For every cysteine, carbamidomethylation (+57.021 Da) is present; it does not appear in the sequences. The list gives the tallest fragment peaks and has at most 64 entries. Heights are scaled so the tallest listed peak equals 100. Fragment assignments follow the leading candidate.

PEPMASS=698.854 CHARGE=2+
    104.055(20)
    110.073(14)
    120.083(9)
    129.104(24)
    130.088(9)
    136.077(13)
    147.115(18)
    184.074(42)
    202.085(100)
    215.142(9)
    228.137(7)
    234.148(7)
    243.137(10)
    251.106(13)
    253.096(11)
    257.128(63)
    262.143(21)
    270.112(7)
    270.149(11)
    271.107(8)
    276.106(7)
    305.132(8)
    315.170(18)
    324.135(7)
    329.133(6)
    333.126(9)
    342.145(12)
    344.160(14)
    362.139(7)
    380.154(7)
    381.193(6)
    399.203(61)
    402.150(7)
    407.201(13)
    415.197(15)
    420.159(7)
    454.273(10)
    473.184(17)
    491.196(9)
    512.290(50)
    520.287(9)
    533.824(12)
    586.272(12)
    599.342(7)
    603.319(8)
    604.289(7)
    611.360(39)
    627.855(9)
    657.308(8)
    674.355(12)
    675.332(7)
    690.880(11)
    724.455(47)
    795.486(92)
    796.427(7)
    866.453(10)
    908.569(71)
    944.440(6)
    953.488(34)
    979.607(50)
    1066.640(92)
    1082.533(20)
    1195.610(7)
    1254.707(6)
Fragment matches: 104.055 [immonium M] | 120.083 [immonium F] | 129.104 [y1-18] | 130.088 [y1-17] | 147.115 [y1] | 184.074 [b2-18] | 202.085 [b2] | 315.170 [b3] | 407.201 [y3] | 520.287 [y4] | 866.453 [y8] | 953.488 [y9] | 1082.533 [y10] | 1195.610 [y11]
Match: SNLESAAGFLMEK - 0.99
PTMs: none | Explained intensity: 26% | Backbone bonds with an ion: 7 of 12 | Order not fixed by the main ion series: S1-N2, A6-F9, M11-E12

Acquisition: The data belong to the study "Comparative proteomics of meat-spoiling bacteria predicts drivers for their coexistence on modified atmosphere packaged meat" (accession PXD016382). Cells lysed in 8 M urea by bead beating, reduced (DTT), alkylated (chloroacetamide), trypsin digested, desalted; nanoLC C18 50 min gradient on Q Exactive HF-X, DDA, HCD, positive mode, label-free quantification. Conditions of this sample: material: bacterial cells; medium: meat simulation medium; time: exponential growth phase. The protease here was trypsin. Fragmentation by HCD; spectra measured on Q Exactive HF-X.